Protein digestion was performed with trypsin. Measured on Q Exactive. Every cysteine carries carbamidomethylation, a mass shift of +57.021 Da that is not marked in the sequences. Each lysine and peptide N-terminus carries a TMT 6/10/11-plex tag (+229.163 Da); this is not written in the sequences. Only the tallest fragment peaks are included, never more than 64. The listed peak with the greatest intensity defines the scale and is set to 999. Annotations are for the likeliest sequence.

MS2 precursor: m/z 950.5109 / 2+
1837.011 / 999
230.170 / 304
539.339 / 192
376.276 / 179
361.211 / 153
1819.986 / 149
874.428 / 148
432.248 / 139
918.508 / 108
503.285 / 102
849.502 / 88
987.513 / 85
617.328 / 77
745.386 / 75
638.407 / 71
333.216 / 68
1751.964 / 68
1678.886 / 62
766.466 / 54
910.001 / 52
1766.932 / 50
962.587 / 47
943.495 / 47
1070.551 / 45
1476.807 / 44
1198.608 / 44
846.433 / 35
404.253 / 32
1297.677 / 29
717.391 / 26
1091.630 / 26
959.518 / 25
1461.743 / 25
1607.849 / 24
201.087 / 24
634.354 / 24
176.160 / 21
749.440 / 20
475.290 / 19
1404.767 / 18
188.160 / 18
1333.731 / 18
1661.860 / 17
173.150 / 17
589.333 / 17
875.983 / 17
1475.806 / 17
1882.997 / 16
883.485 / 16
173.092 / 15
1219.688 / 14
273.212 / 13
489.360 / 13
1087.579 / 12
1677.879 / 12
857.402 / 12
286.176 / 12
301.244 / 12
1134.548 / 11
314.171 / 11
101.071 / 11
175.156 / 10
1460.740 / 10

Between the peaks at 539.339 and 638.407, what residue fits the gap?
Taking the difference yields 99.068, in agreement with valine (V), residue mass 99.068.

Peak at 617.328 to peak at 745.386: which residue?
Observed 128.058, residue mass 128.059, matched to glutamine (Q).

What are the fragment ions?
| m/z | ion |
|---|---|
| 376.28 | y1 +K |
| 539.34 | y2 +Y |
| 638.41 | y3 +V |
| 766.47 | y4 +Q |
| 361.21 | b1 +M |
| 432.25 | b2 +A |
| 503.29 | b3 +A |
| 617.33 | b4 +N |
| 745.39 | b5 +Q |
| 874.43 | b6 +E |
| 987.51 | b7 +L |
| 1134.55 | b8 +M(ox) |
| 749.44 | y4-NH3 |
| 849.50 | y5-CH4SO |
| 962.59 | y6-CH4SO |
| 1091.63 | y7-CH4SO |
| 1219.69 | y8-CH4SO |
| 1333.73 | y9-CH4SO |
| 1404.77 | y10-CH4SO |
| 1475.81 | y11-CH4SO |
| 857.40 | b6-NH3 |
| 1070.55 | b8-CH4SO |
| 1198.61 | b9-CH4SO |
| 1297.68 | b10-CH4SO |
| 1460.74 | b11-CH4SO |
| 333.22 | a1 |
| 404.25 | a2 |
| 475.29 | a3 |
| 589.33 | a4 |
| 717.39 | a5 |
| 846.43 | a6 |
| 959.52 | a7 |
| 918.51 | precursor-CH4SO++ |
| 101.07 | imm Q |
| 230.17 | tag ion |

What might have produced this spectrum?
MAANQELM(ox)QVYK
Match probability: 99%
Close rivals: none